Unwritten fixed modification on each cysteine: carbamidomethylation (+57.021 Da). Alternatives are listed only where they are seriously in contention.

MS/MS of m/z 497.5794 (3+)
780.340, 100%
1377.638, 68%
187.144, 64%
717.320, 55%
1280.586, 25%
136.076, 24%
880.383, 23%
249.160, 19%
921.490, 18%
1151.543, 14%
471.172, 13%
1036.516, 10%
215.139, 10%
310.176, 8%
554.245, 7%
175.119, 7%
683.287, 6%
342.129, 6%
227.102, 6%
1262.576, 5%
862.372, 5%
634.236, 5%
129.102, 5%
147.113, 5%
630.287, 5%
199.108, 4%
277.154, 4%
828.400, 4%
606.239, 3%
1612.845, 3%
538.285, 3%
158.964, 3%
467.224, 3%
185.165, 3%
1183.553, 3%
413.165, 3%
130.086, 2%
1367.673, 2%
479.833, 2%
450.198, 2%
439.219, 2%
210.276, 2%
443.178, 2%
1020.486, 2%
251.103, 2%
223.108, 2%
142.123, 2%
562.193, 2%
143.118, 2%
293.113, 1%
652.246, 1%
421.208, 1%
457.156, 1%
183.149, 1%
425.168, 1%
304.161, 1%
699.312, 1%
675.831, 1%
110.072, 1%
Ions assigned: y1 at 175.119 | y7 at 921.490 | y8 at 1036.516 | y9 at 1151.543 | y10 at 1280.586 | y11 at 1377.638 | y10-H2O at 1262.576 | a2 at 183.149 | internal-PED at 342.129 | internal-PEDD at 457.156 | imm. Y at 136.076
Peptide candidates:
- LPEDDGLREYQR	99%
Mods: none
Molecular formula: C63H99N19O23
Precursor mass error: +0.2 ppm
Bond coverage: 6 of 11
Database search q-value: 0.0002
Taxon: Nitrososphaera viennensis
Precursor neutral mass: 1489.716 Da
Residues the ladder does not order: G6-Q11

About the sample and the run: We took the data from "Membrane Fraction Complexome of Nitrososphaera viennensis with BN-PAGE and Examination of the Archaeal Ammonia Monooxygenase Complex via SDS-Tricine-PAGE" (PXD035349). This sample is of Nitrososphaera viennensis EN76 origin. The proteins had been digested by trypsin. Acquired on Q Exactive HF. Processing: isotope clusters collapsed and converted to charge 1; other peaks left as measured.